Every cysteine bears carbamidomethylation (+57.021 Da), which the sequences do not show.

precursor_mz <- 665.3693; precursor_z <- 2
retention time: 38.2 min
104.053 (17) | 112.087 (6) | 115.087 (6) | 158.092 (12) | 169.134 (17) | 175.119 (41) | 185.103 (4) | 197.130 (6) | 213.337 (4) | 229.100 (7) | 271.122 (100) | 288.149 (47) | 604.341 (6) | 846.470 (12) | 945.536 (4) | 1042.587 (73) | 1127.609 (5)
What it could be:
* MRPVIESTAGIR [highly likely]
Mods: none
Theoretical neutral mass: 1328.7235 Da
Precursor mass error: +0.4 ppm
Matched intensity: 93%
Backbone bonds with an ion: 5 of 11
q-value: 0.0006
Precursor neutral mass: 1328.724 Da
Assigned peaks: 104.053: imm. M, 112.087: imm. R-NH3, 158.092: y1-NH3, 169.134: int(PV-CO), 175.119: y1, 197.130: int(PV), 271.122: b2-NH3, 288.149: b2, 604.341: y6, 846.470: y8, 945.536: y9, 1042.587: y10

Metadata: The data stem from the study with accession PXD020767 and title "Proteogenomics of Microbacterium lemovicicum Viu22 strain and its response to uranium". Species sampled: Microbacterium sp. LEw-1055. The sample: strain: Viu22. Proteins were proteolysed with trypsin. MS instrument: Q Exactive HF.